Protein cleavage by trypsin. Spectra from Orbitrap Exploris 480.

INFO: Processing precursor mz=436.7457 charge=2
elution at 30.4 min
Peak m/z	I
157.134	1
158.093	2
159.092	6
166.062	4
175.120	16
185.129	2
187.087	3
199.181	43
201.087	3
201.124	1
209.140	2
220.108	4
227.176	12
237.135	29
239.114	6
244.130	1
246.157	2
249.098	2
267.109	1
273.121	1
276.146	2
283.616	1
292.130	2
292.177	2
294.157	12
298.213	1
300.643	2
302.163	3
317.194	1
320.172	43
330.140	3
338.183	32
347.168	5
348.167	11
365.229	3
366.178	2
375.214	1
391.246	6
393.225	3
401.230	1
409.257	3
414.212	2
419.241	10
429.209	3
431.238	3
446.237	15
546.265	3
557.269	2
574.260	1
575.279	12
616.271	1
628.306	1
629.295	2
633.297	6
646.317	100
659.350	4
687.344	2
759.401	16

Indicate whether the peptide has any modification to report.
No, there is none to report.

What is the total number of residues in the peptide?
8 residues long.

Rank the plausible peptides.
IIAEVGDR
Match confidence: high, 99%
Alternatives: none

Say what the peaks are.
646.32 y6
199.18 a2
175.12 y1
759.40 y7
446.24 y4
227.18 b2
575.28 y5
347.17 y3
201.09 internal-AE
330.14 y3-17
429.21 y4-17
158.09 y1-17
557.27 y5-18
185.13 internal-IA
629.30 y6-17
273.12 y2-17
298.21 b3
628.31 y6-18
157.13 internal-IA-28

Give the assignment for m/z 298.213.
m/z 298.213 is identified as b3, representing the first 3 residues (IIA), charge 1+.

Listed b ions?
b2 and b3.

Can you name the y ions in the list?
y1, y3, y4, y5, y6 and y7.

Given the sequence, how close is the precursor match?
Calculated m/z 436.7454 implies an error of +0.6 ppm.